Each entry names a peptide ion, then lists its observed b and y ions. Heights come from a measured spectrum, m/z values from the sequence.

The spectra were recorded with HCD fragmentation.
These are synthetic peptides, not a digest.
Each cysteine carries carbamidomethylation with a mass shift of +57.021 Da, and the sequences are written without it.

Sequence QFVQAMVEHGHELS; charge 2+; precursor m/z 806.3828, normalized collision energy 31
106.0499[2.93] [y1] 110.0706[24.91] [immonium H] 219.1339[4.65] [y2] 276.1343[100.00] [b2]
348.1765[4.25] [y3] 375.2027[91.50] [b3] 485.2354[44.36] [y4] 503.2613[8.72] [b4]
542.2569[30.66] [y5] 555.2559[9.20] [y10++] 619.2852[6.89] [y11++] 668.8193[9.77] [y12++]
679.3158[68.85] [y6] 697.3195[8.92] [b12++] 705.3389[6.31] [b6] 742.3536[3.07] [y13++]
753.8616[2.59] [b13++] 808.3584[29.20] [y7] 907.4268[38.23] [y8] 933.4499[13.24] [b8]
1038.4673[49.63] [y9] 1109.5044[69.43] [y10] 1237.5630[31.42] [y11] 1264.5891[2.54] [b11]
1336.6315[36.40] [y12] 1483.6998[2.60] [y13]

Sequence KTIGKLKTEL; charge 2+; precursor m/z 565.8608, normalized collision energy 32
132.1019[10.52] [y1] 230.1499[27.33] [b2] 261.1445[6.19] [y2] 343.2340[17.62] [b3]
362.1922[12.44] [y3] 385.2683[10.23] [b7++] 394.7475[9.35] [y7++] 400.2554[16.75] [b4]
435.7922[8.63] [b8++] 451.2895[12.62] [y8++] 490.2871[47.88] [y4] 500.3135[55.63] [b9++]
501.8133[27.35] [y9++] 528.3504[28.58] [b5] 603.3712[35.38] [y5] 641.4344[45.32] [b6]
731.4662[15.81] [y6] 769.5294[29.50] [b7] 788.4876[100.00] [y7] 870.5771[10.79] [b8]
901.5717[89.58] [y8] 999.6197[2.48] [b9] 1002.6194[80.17] [y9]

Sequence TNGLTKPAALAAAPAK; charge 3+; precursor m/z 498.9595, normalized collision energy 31
147.1128[32.86] [y1] 216.0979[36.16] [b2] 218.1499[8.20] [y2] 273.1194[18.38] [b3]
315.2027[100.00] [y3] 321.2027[2.10] [y7++] 386.2398[30.37] [y4] 440.7662[17.85] [y10++]
457.2769[58.06] [y5] 504.8137[12.37] [y11++] 528.3140[87.79] [y6] 555.3375[8.15] [y12++]
611.8795[3.19] [y13++] 640.3903[57.81] [y14++] 641.3981[34.30] [y7] 697.4117[15.56] [y15++]
712.4352[9.64] [y8] 783.4723[10.12] [y9] 854.4730[12.20] [b9] 880.5251[92.09] [y10]
967.5571[2.37] [b10] 1008.6201[2.57] [y11] 1109.6677[2.56] [y12]

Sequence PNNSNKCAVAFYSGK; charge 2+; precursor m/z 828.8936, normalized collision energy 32
147.1128[22.74] [y1] 204.1343[56.93] [y2] 212.1030[33.23] [b2] 291.1663[100.00] [y3]
326.1459[20.26] [b3] 413.1779[11.05] [b4] 443.6954[4.27] [b8++] 454.2296[81.20] [y4]
527.2208[19.56] [b5] 528.7482[7.17] [b10++] 565.7868[3.99] [y10++] 601.2980[53.96] [y5]
602.2824[10.61] [b11++] 655.3158[19.23] [b6] 666.3243[6.07] [y12++] 672.3351[62.94] [y6]
723.3457[14.70] [y13++] 771.4036[22.80] [y7] 780.3672[19.59] [y14++] 815.3464[5.76] [b7]
842.4407[24.19] [y8] 886.3836[16.41] [b8] 985.4520[24.08] [b9] 1002.4713[42.26] [y9]
1056.4891[21.08] [b10] 1130.5663[21.52] [y10] 1203.5575[18.58] [b11] 1244.6093[15.25] [y11]
1331.6412[10.84] [y12] 1366.6208[7.90] [b12] 1445.6842[10.96] [y13] 1453.6528[5.59] [b13]
1510.6743[2.77] [b14] 1559.7271[2.99] [y14]

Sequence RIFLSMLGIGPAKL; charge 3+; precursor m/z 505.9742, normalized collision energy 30
132.1019[26.12] [y1] 260.1969[19.62] [y2] 428.2867[25.12] [y4] 485.3082[71.14] [y5]
598.3923[12.52] [y6] 617.3770[33.76] [b5] 655.4138[68.75] [y7] 748.4174[100.00] [b6]
768.4978[14.86] [y8] 861.5015[14.22] [b7] 918.5229[68.31] [b8]

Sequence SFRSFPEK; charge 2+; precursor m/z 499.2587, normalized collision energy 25
147.1128[47.19] [y1] 235.1077[3.16] [b2] 276.1554[1.62] [y2] 361.6847[19.43] [b6++]
373.2082[29.00] [y3] 391.2088[5.41] [b3] 426.2060[6.70] [b7++] 455.7427[1.09] [y7++]
478.2408[3.60] [b4] 520.2766[1.99] [y4] 607.3086[5.74] [y5] 625.3093[59.86] [b5]
722.3621[6.66] [b6] 763.4097[1.58] [y6] 851.4046[100.00] [b7]

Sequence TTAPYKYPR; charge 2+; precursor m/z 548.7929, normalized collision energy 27
203.1026[13.92] [b2] 272.1717[6.00] [y2] 274.1397[3.53] [b3] 282.1686[0.41] [y4++]
363.7003[1.97] [y5++] 371.1925[0.50] [b4] 412.2267[100.00] [y6++] 435.2350[11.69] [y3]
447.7452[77.39] [y7++] 498.2691[12.01] [y8++] 534.2559[0.73] [b5] 563.3300[11.60] [y4]
726.3933[11.77] [y5] 823.4461[88.67] [y6] 825.4141[1.93] [b7] 894.4832[30.05] [y7]
995.5309[1.91] [y8]

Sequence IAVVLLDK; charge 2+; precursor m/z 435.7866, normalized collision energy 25
147.1128[2.24] [y1] 185.1284[53.91] [b2] 262.1397[6.55] [y2] 284.1969[9.04] [b3]
343.7260[5.29] [y6++] 375.2238[8.37] [y3] 379.2445[0.73] [y7++] 383.2653[4.71] [b4]
488.3079[21.56] [y4] 496.3493[2.51] [b5] 587.3763[36.23] [y5] 686.4447[100.00] [y6]
757.4818[68.60] [y7]

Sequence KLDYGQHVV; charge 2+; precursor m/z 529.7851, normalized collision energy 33
118.0863[2.45] [y1] 217.1547[17.50] [y2] 242.1863[8.47] [b2] 354.2136[27.95] [y3]
357.2133[12.66] [b3] 421.7114[100.00] [b7++] 471.2456[17.99] [b8++] 482.2722[1.68] [y4]
520.2766[3.72] [b4] 539.2936[9.59] [y5] 577.2980[6.62] [b5] 702.3569[17.50] [y6]
705.3566[77.93] [b6] 817.3839[33.96] [y7] 842.4155[65.14] [b7] 930.4680[23.21] [y8]
941.4839[1.65] [b8]

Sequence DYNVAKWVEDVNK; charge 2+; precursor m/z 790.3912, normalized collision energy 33
147.1128[21.97] [y1] 261.1557[62.89] [y2] 279.0975[46.53] [b2] 360.2242[27.29] [y3]
393.1405[100.00] [b3] 475.2511[22.94] [y4] 492.2089[40.58] [b4] 509.2718[3.62] [y8++]
544.7904[4.88] [y9++] 553.2693[0.43] [b9++] 563.2460[18.79] [b5] 594.3246[4.12] [y10++]
604.2937[26.12] [y5] 610.7828[0.69] [b10++] 651.3461[12.04] [y11++] 691.3409[4.04] [b6]
703.3621[25.15] [y6] 732.8777[13.05] [y12++] 877.4203[16.00] [b7] 889.4414[57.32] [y7]
976.4887[11.46] [b8] 1017.5364[30.76] [y8] 1088.5735[54.30] [y9] 1105.5312[5.02] [b9]
1187.6418[10.87] [y10] 1220.5582[18.32] [b10] 1301.6848[6.74] [y11] 1319.6266[4.24] [b11]
1433.6696[1.49] [b12]

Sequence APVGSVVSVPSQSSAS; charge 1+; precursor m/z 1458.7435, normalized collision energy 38
169.0972[87.60] [b2] 177.0870[3.63] [y2] 268.1656[96.83] [b3] 325.1870[100.00] [b4]
351.1510[7.16] [y4] 412.2191[88.13] [b5] 479.2096[11.30] [y5] 511.2875[83.84] [b6]
610.3559[27.88] [b7] 663.2944[40.72] [y7] 697.3879[18.86] [b8] 762.3629[3.92] [y8]
796.4564[4.32] [b9]

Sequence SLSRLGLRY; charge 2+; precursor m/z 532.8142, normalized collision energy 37
182.0812[100.00] [y1] 201.1234[51.86] [b2] 338.1823[25.85] [y2] 442.2773[42.29] [b8++]
444.2565[12.52] [b4] 508.2878[38.38] [y4] 614.3621[13.55] [b6] 621.3719[45.75] [y5]
727.4461[26.03] [b7]

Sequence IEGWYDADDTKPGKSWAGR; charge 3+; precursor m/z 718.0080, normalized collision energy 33
175.1190[10.88] [y1] 232.1404[3.55] [y2] 243.1339[38.53] [b2] 300.1554[18.85] [b3]
303.1775[4.53] [y3] 429.7327[9.78] [y8++] 486.2347[2.72] [b4] 489.2568[6.63] [y4]
493.7802[2.75] [y9++] 544.3040[9.49] [y10++] 576.2889[15.56] [y5] 601.8174[8.25] [y11++]
659.3309[7.46] [y12++] 694.8495[21.41] [y13++] 704.3839[2.69] [y6] 752.3630[31.10] [y14++]
761.4053[7.49] [y7] 833.8947[44.41] [y15++] 858.4581[100.00] [y8] 926.9343[7.45] [y16++]
955.4450[38.96] [y17++] 986.5530[7.32] [y9] 1019.9663[9.61] [y18++] 1087.6007[11.60] [y10]
1202.6277[5.44] [y11] 1317.6545[5.47] [y12] 1388.6917[3.21] [y13] 1503.7186[3.81] [y14]